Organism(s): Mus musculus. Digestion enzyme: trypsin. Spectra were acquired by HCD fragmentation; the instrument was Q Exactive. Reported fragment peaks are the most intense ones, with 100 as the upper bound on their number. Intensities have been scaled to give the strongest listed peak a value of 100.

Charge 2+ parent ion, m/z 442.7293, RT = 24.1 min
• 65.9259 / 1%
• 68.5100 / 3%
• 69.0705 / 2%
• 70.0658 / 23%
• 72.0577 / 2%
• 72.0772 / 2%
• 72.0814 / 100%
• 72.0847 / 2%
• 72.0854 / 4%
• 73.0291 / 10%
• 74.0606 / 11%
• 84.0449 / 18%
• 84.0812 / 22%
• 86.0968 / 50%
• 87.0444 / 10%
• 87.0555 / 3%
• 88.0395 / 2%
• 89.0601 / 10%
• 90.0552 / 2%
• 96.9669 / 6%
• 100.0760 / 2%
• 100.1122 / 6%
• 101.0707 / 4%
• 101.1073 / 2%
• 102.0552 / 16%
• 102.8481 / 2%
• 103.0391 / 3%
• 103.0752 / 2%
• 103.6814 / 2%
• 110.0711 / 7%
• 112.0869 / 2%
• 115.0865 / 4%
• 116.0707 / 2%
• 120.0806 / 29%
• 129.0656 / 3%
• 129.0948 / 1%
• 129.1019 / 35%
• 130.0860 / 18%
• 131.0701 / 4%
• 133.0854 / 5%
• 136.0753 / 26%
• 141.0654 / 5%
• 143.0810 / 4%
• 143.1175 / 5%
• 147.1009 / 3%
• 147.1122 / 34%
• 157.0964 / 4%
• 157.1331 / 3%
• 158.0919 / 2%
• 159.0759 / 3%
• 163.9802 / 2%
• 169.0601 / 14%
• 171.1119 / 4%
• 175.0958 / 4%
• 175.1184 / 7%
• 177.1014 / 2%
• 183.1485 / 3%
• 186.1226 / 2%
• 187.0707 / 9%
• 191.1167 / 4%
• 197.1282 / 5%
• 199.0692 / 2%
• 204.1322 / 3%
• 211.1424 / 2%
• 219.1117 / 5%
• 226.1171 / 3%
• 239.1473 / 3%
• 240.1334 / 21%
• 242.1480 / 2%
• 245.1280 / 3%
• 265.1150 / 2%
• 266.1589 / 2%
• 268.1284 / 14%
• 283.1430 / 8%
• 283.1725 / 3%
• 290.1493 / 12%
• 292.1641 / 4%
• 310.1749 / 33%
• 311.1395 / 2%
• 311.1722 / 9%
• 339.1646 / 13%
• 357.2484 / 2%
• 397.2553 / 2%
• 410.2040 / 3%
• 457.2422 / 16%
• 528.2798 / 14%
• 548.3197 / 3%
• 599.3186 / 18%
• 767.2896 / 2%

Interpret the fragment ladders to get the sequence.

The precursor's neutral mass is 883.444 Da, given m/z 442.7293 and charge 2+.

y ladder, starting at 19.018 for water plus a proton, read from the C-terminus:
y1 147.1122: +128.0944 = K
y2 310.1749: +163.0627 = Y
y3 457.2422: +147.0673 = F
y4 528.2798: +71.0376 = A
y5 599.3186: +71.0388 = A
Remaining mass between the last y ion and MH+: 285.13 = a gap, perhaps E + R, or V + W

The steps fix [285.13]AAFYK, where a mass stands for residues that they leave open.

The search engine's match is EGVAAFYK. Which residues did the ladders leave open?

EGV accounts for the 285.13 gap (calc. 285.132).
Its calculated mass is 883.444 Da, and the precursor gives 883.444.

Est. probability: 0.99
Peak annotations:
72.0814  immonium V
84.0449  immonium E-H2O
84.0812  immonium K-NH3
101.1073  immonium K
102.0552  a1
115.0865  int. AA-CO
120.0806  immonium F
129.1019  y1-H2O
130.0860  y1-NH3
136.0753  immonium Y
143.0810  int. AA
143.1175  int. VA-CO
147.1122  y1
157.0964  int. GV
159.0759  a2
169.0601  b2-H2O
171.1119  int. VA
187.0707  b2
191.1167  int. AF-CO
219.1117  int. AF
242.1480  int. VAA
268.1284  b3-H2O
283.1430  int. FY-CO
290.1493  int. AAF
292.1641  y2-H2O
310.1749  y2
311.1395  int. FY
339.1646  b4-H2O
410.2040  b5-H2O
457.2422  y3
528.2798  y4
599.3186  y5